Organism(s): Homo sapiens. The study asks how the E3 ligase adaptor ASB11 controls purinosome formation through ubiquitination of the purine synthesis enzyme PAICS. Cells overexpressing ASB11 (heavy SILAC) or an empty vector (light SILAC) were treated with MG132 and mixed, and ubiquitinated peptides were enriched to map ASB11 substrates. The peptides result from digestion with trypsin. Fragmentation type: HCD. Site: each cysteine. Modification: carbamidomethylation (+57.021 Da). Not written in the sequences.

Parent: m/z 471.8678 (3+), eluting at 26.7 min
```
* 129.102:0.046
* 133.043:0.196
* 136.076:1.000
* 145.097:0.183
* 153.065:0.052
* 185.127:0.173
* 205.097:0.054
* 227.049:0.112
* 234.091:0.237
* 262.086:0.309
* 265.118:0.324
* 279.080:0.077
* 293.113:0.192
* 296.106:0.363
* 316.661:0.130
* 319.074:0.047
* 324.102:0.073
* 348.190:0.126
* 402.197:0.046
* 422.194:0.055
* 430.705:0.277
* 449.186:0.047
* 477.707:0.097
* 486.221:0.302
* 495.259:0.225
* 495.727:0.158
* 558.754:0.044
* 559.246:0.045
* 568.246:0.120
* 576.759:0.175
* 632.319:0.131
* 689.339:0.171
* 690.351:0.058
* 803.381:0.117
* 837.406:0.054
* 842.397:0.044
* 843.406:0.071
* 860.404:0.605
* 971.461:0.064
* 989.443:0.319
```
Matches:
* TCYEGNGHFYR[+10.0083] 0.99
Precursor error: +0.6 ppm; Matched intensity: 83%; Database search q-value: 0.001; Source protein: Urokinase-type plasminogen activator (PLAU, P00749); Location: 69-79; Organism: Homo sapiens; Order not fixed by the main ion series: T1-C2
Matched peaks:
```
* 129.102:0.046 <unassigned>
* 133.043:0.196 <Imm-C(cam)>
* 136.076:1.000 <Imm-Y>
* 145.097:0.183 <unassigned>
* 153.065:0.052 <unassigned>
* 185.127:0.173 <y1>
* 205.097:0.054 <unassigned>
* 227.049:0.112 <unassigned>
* 234.091:0.237 <a2>
* 262.086:0.309 <b2>
* 265.118:0.324 <int YE-CO>
* 279.080:0.077 <unassigned>
* 293.113:0.192 <int YE>
* 296.106:0.363 <int CY-CO>
* 316.661:0.130 <y4 2+>
* 319.074:0.047 <unassigned>
* 324.102:0.073 <int CY>
* 348.190:0.126 <y2>
* 402.197:0.046 <y6 2+>
* 422.194:0.055 <y7-NH3 2+>
* 430.705:0.277 <y7 2+>
* 449.186:0.047 <unassigned>
* 477.707:0.097 <unassigned>
* 486.221:0.302 <y8-H2O 2+>
* 495.259:0.225 <y3>
* 495.727:0.158 <unassigned>
* 558.754:0.044 <unassigned>
* 559.246:0.045 <unassigned>
* 568.246:0.120 <y9-NH3 2+>
* 576.759:0.175 <y9 2+>
* 632.319:0.131 <y4>
* 689.339:0.171 <y5>
* 690.351:0.058 <y5 isotope>
* 803.381:0.117 <y6>
* 837.406:0.054 <unassigned>
* 842.397:0.044 <unassigned>
* 843.406:0.071 <unassigned>
* 860.404:0.605 <y7>
* 971.461:0.064 <unassigned>
* 989.443:0.319 <y8>
```